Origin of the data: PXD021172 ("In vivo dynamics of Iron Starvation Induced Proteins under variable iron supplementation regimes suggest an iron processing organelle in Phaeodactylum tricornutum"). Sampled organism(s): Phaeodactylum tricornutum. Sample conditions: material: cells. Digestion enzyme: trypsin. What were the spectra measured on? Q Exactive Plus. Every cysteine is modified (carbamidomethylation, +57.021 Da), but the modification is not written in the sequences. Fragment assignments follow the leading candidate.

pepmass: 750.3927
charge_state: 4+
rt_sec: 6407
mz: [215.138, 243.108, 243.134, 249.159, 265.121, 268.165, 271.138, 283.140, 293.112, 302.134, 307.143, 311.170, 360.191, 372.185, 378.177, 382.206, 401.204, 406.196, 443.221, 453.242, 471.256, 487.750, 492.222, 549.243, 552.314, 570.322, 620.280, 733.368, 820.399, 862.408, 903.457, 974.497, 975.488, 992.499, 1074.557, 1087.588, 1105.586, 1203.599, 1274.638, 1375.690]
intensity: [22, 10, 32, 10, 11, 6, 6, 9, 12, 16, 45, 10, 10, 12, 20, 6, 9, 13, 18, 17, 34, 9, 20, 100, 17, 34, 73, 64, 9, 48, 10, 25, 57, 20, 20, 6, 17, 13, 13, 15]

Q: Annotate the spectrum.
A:
307.143 y2
378.177 y3
492.222 y4
549.243 y5
620.280 y6
733.368 y7
862.408 y8
975.488 y9
1074.557 y10
1203.599 y11
1274.638 y12
1375.690 y13
471.256 b6
570.322 b7
992.499 b11
1105.586 b12
302.134 y6-NH3 2+
311.170 b4-H2O
382.206 b5-H2O
453.242 b6-H2O
552.314 b7-H2O
903.457 b10-H2O
974.497 b11-H2O
215.138 int. LT
243.108 int. AGN
243.134 int. LE
293.112 int. EY
401.204 int. TAEV
406.196 int. LEY

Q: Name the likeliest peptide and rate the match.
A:
- VGATAAVYTSAILEYLTAEVLELAGNACK, probability 99%